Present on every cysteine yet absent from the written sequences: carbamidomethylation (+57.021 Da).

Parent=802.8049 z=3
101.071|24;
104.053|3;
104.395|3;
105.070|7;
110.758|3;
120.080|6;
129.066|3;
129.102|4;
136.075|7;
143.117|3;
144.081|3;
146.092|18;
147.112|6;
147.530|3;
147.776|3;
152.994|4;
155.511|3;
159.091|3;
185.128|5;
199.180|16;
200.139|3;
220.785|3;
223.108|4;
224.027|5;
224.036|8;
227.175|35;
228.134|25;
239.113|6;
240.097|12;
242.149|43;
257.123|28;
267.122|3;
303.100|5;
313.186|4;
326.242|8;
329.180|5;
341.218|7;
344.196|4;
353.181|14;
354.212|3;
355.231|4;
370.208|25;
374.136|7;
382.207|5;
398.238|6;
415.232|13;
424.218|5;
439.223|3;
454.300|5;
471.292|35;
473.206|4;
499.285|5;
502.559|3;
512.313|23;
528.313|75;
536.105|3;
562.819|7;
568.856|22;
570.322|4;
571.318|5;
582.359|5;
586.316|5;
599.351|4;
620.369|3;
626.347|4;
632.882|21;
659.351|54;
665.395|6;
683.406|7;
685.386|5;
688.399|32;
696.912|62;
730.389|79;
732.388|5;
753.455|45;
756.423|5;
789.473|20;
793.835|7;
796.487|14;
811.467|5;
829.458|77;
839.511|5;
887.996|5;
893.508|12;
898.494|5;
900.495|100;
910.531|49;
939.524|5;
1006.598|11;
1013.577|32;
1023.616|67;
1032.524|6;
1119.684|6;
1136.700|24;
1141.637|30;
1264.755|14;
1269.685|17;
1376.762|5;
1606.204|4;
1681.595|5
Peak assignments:
ion	m/z
y1	147.112
y4	471.292
y5	528.313
y6	659.351
y7	730.389
y8	829.458
y8 2+	415.232
y9	900.495
y10	1013.577
y11	1141.637
y11 2+	571.318
y12	1269.685
b2	227.175
b3	326.242
b4	454.300
b5	582.359
b6	683.406
b7	796.487
b8	910.531
b9	1023.616
b10	1136.700
b11	1264.755
y1-H2O	129.102
b6-H2O	665.395
b8-NH3	893.508
b9-NH3	1006.598
a2	199.180
LA internal	185.128
VQ-CO internal	200.139
VQ internal	228.134
LQ internal	242.149
QQ internal	257.123
QLA internal	313.186
TLN internal	329.180
LVQ internal	341.218
ILQ internal	355.231
LQQ internal	370.208
GPNI internal	382.207
imm(Q)	101.071
imm(M)	104.053
Possible identities: {"ILVQQTLNILQQLAVAMGPNIK via the M+1 peak": 0.90}
Mods: none
Molecular formula: C108H189N29O30S
Calculated monoisotopic mass: 2404.3876 Da
Share of listed intensity explained: 66%
Backbone bonds with an ion: 18 of 21
Protein: Cytoskeleton-associated protein 5 (CKAP5, Q14008)
Organism: Homo sapiens
Observed mass: 2405.393 Da (M+1 peak)

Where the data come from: Sample organism: Homo sapiens. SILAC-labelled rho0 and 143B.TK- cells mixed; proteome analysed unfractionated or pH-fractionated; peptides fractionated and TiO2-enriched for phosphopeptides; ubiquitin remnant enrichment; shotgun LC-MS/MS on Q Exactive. Protease for the digest: trypsin. Peptide fragmentation: HCD.